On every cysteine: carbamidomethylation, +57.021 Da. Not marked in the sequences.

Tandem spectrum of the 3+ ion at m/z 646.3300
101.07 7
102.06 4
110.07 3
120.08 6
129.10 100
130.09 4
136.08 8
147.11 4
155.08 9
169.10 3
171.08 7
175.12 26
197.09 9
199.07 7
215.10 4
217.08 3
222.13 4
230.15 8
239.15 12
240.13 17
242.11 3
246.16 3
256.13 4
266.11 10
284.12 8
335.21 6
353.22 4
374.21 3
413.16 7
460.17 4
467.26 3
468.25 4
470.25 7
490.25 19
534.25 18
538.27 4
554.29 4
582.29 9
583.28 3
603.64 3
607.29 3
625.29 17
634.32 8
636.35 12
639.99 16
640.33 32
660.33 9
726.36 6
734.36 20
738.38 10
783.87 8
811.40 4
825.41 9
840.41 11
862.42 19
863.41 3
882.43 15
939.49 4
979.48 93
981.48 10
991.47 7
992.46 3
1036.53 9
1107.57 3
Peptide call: QKLDDQTKPGSLSFSER as its M+1 isotope
Confidence in the match: 90%
PTMs: none | Chemical formula: C82H134N24O30 | Monoisotopic mass: 1934.9698 Da | Share of listed intensity explained: 57% | Cleavages seen: 11 of 16 | Taxon: Homo sapiens | Precursor neutral mass: 1935.968 Da (M+1 peak) | Residues the ladder does not order: Q1-K2, D5-T7, F14-E16
Annotation:
979.48 → y9
640.33 → precursor-17^3+
175.12 → y1
490.25 → y9^2+
240.13 → b2-17
625.29 → y5
639.99 → precursor-18^3+
882.43 → y8
239.15 → b2-18
840.41 → y15^2+
738.38 → y6
582.29 → b5-18
660.33 → y12-17^2+
825.41 → y7
155.08 → internal PG
230.15 → internal TK
783.87 → y14^2+
101.07 → a1
199.07 → internal SE-18
470.25 → b8-18^2+
726.36 → y13^2+
120.08 → b2-18^2+
353.22 → b3-17
460.17 → internal DDQT
939.49 → b8-18
811.40 → b7-18
102.06 → immonium E
468.25 → b4-17
554.29 → y10^2+
538.27 → y4
217.08 → internal SE
467.26 → b4-18
242.11 → internal PGS
1107.57 → y10
583.28 → b5-17
607.29 → y5-18

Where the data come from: The sample is from Homo sapiens. Conditions of this sample: material: peripheral blood mononuclear cells; treatment: inflammatory stimulation plus dexamethasone; extract: nuclear proteins; method: Q Exactive LC-MS/MS. The protease used was trypsin. The fragments were produced by HCD.